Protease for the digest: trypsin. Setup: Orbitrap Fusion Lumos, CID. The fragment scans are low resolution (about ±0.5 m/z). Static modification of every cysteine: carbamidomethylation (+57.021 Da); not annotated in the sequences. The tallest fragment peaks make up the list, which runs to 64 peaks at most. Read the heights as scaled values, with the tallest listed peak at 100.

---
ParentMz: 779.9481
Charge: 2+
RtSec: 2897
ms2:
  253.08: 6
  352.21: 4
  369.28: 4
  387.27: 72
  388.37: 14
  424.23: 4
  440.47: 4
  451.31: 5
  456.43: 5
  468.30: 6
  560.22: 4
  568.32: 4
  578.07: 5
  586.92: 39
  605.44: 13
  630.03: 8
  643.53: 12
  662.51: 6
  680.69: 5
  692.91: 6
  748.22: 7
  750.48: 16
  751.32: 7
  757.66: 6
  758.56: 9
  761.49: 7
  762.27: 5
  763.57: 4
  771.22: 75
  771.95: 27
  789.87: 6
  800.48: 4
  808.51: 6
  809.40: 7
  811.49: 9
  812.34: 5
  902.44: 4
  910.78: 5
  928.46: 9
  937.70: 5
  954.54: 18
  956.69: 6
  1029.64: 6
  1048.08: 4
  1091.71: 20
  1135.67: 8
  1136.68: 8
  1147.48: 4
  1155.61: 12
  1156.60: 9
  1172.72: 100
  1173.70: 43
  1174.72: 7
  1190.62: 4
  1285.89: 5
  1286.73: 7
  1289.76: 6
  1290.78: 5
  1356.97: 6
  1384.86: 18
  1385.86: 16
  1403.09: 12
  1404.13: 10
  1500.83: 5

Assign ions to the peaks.
387.27 y3; 750.48 y6; 954.54 y8; 1091.71 y9; 1190.62 y10; 1289.76 y11; 468.30 b4; 605.44 b5; 662.51 b6; 956.69 b8; 1172.72 b10; 1285.89 b11; 643.53 b11++; 1384.86 b12; 352.21 b3-NH3; 451.31 b4-NH3; 1155.61 b10-NH3; 1029.64 a9; 586.92 b10++ or y10-H2O++; 771.22 parent-H2O++; 388.37 y3 isotope; 751.32 y6 isotope; 1156.60 b10-NH3 isotope; 1173.70 b10 isotope; 1290.78 y11 isotope

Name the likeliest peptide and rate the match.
{"RLVVHGFFTDIVR": "99%"}

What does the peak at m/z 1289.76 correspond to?
The peak at m/z 1289.76 is the ion y11, which here means the last 11 residues (VVHGFFTDIVR), charge 1+.

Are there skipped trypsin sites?
It contains 1, located after R1.

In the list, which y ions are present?
y3, y6, y8, y9, y10 and y11.